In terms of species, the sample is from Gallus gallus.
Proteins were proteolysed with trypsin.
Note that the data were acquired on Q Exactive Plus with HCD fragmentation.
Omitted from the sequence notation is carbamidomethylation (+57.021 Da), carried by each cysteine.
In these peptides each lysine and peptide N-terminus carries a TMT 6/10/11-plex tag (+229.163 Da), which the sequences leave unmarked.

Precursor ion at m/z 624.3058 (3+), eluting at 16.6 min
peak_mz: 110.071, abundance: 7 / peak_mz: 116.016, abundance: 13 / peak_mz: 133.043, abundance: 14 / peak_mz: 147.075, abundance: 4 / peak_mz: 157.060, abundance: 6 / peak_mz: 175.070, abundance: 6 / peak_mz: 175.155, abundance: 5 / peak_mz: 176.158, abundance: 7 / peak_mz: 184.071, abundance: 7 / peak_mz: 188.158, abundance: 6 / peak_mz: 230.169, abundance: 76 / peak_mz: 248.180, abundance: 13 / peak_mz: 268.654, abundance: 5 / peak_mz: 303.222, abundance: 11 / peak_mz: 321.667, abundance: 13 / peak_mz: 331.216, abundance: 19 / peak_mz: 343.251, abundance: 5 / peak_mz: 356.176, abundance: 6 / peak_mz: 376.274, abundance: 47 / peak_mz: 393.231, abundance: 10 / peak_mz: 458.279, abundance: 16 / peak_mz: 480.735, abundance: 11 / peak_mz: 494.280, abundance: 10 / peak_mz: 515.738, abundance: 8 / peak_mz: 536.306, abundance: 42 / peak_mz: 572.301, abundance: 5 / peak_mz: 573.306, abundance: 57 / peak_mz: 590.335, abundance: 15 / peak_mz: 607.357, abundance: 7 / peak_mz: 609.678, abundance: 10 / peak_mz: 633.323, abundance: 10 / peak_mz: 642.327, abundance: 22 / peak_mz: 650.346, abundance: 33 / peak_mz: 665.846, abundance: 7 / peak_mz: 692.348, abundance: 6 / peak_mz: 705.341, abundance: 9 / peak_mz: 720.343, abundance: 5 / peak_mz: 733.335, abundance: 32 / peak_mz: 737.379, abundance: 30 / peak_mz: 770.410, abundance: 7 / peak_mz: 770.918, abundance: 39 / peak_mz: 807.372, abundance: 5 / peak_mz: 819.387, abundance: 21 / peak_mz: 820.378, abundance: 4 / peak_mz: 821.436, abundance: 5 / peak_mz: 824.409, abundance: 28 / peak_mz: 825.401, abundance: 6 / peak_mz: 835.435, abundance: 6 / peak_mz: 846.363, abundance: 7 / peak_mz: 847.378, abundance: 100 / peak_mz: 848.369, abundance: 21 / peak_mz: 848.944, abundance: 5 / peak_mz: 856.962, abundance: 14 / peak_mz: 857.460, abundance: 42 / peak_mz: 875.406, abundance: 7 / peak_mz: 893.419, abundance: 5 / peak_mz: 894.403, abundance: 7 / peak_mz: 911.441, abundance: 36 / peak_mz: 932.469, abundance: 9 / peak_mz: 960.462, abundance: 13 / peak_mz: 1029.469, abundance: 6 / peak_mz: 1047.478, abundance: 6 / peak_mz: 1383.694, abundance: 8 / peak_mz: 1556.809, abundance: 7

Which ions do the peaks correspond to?
376.27: y1
536.31: y2
268.65: y2^2
650.35: y3
737.38: y4
824.41: y5
911.44: y6
343.25: b1
458.28: b2
573.31: b3
733.34: b4
847.38: b5
960.46: b6
633.32: y3-NH3
705.34: a4
819.39: a5
932.47: a6
147.08: internal-SS-CO
157.06: internal-SS-H2O
175.07: internal-SS
133.04: imm C(cam)
230.17: intact tag

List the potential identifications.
{"LDDCNLSSSNCK": "99%"}

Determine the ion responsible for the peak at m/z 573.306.
The m/z 573.306 peak is b3, meaning the first 3 residues (LDD), charge 1+.

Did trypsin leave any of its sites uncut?
The peptide contains none.

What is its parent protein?
Ribonuclease inhibitor (RNH1, A0A8V1A8L5), residues 165 to 176; the same sequence is also encoded elsewhere (other genes: 1).